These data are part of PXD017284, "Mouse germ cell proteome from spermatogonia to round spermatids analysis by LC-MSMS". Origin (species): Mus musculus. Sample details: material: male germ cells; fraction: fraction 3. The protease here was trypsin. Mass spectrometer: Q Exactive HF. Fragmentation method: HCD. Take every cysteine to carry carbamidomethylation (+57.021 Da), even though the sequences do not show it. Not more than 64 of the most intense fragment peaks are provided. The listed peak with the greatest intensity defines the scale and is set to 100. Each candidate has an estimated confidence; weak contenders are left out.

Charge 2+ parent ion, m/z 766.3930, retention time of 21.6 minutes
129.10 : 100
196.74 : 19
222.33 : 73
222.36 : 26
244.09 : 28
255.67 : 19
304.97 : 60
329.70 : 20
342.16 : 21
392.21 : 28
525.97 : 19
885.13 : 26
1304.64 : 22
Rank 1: KVDQLNAAHYSTGK, low, 60%
Assigned peaks:
129.10 : 100 y1-H2O
196.74 : 19 none
222.33 : 73 none
222.36 : 26 none
244.09 : 28 none
255.67 : 19 none
304.97 : 60 none
329.70 : 20 none
342.16 : 21 none
392.21 : 28 y4
525.97 : 19 none
885.13 : 26 none
1304.64 : 22 y12